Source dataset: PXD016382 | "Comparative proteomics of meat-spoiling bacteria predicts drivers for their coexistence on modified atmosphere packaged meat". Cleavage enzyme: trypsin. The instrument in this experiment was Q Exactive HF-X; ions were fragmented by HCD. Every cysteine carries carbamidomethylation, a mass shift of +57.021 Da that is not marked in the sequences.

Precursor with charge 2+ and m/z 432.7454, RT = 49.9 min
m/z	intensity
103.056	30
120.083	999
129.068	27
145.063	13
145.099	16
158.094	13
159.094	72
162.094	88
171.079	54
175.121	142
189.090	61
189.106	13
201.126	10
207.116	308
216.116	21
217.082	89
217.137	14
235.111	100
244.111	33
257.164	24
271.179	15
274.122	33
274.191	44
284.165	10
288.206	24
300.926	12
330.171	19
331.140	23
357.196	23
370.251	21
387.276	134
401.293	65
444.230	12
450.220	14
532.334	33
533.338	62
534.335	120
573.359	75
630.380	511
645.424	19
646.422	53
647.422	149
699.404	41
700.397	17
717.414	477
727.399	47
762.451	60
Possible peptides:
- FSGWLVR (99%)
Mods: none | Calculated mass: 863.4654 Da | Error: +12.6 ppm | Explained intensity: 73% | Backbone bonds with an ion: 6 of 6 | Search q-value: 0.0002 | Observed mass: 863.476 Da | Order taken from the database: none
Marked peaks: immonium F = 120.083 | int SG = 145.063 | y1-NH3+ = 158.094 | immonium W = 159.094 | y1+ = 175.121 | a2+ = 207.116 | int GW-CO = 216.116 | b2+ = 235.111 | int GW = 244.111 | y2-NH3+ = 257.164 | b3-H2O+ = 274.122 | y2+ = 274.191 | int GWL = 357.196 | y3-NH3+ = 370.251 | y3+ = 387.276 | int SGWL = 444.230 | y4+ = 573.359 | y5+ = 630.380 | y6-H2O+ = 699.404 | y6+ = 717.414
Likely also present: TDLMILR (2+, m/z 431.25): b2+ = 217.082 | y2+ = 288.206 | b3+ = 330.171 | y3+ = 401.293 | y4+ = 532.334 | y5+ = 645.424